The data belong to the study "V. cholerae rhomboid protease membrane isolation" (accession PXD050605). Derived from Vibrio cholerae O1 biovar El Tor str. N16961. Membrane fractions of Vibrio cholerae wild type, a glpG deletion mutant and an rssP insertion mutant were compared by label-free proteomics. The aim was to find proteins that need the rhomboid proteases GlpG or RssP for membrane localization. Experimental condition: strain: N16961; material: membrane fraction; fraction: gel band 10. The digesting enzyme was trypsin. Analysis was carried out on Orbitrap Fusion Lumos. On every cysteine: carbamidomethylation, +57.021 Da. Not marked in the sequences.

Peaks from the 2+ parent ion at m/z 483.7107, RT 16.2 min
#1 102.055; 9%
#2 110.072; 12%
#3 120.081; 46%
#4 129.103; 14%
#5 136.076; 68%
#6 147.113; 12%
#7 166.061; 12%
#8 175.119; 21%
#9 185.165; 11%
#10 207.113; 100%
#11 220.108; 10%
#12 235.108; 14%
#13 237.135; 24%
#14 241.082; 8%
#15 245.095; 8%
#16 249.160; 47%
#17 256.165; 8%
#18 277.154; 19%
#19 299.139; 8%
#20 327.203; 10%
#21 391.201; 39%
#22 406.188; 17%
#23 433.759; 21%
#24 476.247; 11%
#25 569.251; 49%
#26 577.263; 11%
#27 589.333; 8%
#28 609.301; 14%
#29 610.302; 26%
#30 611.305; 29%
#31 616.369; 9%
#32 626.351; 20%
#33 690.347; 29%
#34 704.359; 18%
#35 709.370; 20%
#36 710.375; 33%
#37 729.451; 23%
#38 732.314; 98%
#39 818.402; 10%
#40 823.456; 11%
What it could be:
- SFYYCAR (98%)
Mods: only the fixed ones; Monoisotopic mass: 965.4065 Da; Mass error: +0.3 ppm; Intensity explained: 43%; Organism: Vibrio cholerae
Marked peaks: y1 at 175.119; y3 at 406.188; y4 at 569.251; y5 at 732.314; b2 at 235.108; a2 at 207.113; Imm-F at 120.081; Imm-Y at 136.076